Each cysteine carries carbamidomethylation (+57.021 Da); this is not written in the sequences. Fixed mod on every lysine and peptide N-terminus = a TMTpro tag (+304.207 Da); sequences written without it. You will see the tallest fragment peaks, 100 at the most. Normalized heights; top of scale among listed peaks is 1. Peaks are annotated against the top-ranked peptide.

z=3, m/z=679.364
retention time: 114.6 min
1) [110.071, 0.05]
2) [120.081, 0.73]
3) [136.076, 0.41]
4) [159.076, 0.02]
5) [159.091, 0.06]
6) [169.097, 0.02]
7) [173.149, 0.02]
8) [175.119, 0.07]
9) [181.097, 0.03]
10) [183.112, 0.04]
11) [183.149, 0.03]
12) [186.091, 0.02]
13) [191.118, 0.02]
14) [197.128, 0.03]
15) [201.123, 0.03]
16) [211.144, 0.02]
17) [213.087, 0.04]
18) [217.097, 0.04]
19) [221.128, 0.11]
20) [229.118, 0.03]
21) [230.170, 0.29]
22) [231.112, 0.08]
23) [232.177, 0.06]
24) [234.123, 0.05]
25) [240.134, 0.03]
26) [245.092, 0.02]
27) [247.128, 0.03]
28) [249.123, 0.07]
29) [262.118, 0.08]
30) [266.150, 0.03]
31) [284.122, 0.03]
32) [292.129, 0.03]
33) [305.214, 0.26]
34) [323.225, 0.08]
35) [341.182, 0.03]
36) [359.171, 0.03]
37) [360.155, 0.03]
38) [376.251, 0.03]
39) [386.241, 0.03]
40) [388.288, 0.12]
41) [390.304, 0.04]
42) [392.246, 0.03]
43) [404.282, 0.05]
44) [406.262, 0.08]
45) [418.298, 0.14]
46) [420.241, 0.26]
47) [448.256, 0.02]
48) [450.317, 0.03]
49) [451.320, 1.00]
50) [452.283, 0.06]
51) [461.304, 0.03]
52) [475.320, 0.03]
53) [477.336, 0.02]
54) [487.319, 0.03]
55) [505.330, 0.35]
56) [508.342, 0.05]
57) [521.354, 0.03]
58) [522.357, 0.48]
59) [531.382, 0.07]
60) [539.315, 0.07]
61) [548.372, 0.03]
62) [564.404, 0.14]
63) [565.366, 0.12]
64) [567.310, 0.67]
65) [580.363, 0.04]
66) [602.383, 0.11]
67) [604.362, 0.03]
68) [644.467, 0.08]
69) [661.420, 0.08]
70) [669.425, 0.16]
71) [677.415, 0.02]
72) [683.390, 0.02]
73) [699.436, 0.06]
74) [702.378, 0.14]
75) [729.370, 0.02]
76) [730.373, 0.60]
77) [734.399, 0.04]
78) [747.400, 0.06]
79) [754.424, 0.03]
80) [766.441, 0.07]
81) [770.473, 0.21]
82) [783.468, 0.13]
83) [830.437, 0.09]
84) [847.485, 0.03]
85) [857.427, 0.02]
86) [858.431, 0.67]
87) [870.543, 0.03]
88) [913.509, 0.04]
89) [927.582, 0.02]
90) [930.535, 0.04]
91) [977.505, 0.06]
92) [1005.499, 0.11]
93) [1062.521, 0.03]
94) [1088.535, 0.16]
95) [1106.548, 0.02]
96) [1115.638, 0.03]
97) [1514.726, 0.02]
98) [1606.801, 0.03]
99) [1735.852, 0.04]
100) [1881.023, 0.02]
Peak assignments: 120.08 immonium F | 136.08 immonium Y | 221.13 internal-FT-CO | 231.11 internal-FT-H2O | 234.12 internal-FN-CO | 249.12 internal-FT | 262.12 internal-FN | 292.13 internal-YQ | 305.21 tag ion | 392.25 a_1 | 420.24 b_1 | 451.32 y_1 | 505.33 y_2-NH3 | 522.36 y_2 | 539.32 a_2 | 567.31 b_2 | 669.43 y_3 | 702.38 a_3 | 730.37 b_3 | 766.44 y_4-NH3 | 783.47 y_4 | 830.44 a_4 | 858.43 b_4 | 913.51 y_5-NH3 | 930.54 y_5 | 977.51 a_5 | 1005.50 b_5 | 1088.54 b_6-H2O | 1106.55 b_6 | 1514.73 b_9
Proposed peptide: DFYQFTFNFAK, 0.99
PTMs: only the fixed ones; Monoisotopic mass: 2035.0700 Da; Bonds covered: 10 of 10; Precursor neutral mass: 2035.070 Da; Residues whose order the peaks leave open: none

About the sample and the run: Sample species: Mus musculus. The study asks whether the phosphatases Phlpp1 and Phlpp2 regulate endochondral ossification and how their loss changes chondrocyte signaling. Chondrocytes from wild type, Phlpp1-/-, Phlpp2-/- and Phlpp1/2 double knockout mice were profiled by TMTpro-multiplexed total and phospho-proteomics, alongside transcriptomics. Sample conditions: material: chondrocytes; extract: total protein (unenriched); fraction: 08. Digest: trypsin. Instrument: Orbitrap Fusion Lumos.